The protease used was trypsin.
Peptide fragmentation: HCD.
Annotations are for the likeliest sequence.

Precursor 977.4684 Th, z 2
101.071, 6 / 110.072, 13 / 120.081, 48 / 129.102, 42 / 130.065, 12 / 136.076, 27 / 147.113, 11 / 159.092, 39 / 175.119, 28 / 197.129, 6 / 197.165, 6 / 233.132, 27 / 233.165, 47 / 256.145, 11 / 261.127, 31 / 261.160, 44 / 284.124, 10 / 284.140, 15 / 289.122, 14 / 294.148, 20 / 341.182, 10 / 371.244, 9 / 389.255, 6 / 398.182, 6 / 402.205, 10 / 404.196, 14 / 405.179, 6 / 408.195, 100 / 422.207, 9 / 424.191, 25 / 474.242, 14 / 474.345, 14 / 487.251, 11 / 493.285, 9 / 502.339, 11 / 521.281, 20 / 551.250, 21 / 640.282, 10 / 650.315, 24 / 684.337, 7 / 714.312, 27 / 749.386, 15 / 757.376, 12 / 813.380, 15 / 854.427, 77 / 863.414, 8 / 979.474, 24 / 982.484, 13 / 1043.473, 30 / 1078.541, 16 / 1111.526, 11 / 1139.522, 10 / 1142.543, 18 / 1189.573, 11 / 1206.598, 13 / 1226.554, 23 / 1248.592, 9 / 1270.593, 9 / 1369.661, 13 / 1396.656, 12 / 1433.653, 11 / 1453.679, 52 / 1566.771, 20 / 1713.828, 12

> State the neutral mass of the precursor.
A neutral mass of 1952.922 Da follows from (m/z − 1.00728) × 2.

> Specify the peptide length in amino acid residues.
The peptide has 15 residues.

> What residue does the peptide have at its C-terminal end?
K, lysine.

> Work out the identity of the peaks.
y_1 +K (147.11); y_2 +M[+15.9949] (294.15); y_3 +Q (422.21); y_4 +E (551.25); y_5 +Y (714.31); y_6 +V (813.38); y_8 +TE (1043.47); y_9 +V (1142.54); y_10 +Q (1270.59); y_11 +Y (1433.65); b_2 +FI (261.16); b_3 +M[+15.9949] (408.20); b_4 +L (521.28); b_5 +Y (684.34); y_1-H2O (129.10); y_3-H2O (404.20); y_3-NH3 (405.18); y_4-CH4SO (487.25); y_5-CH4SO (650.32); y_6-CH4SO (749.39); y_8-CH4SO (979.47); y_9-CH4SO (1078.54); y_10-CH4SO (1206.60); y_11-CH4SO (1369.66); a_2 (233.17); a_4 (493.29); int M[+15.9949]LY (424.19); immonium Q (101.07); immonium F (120.08); immonium Y (136.08)

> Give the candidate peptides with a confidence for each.
FIM[+15.9949]LYQVTEVYEQM[+15.9949]K (secure, 99%)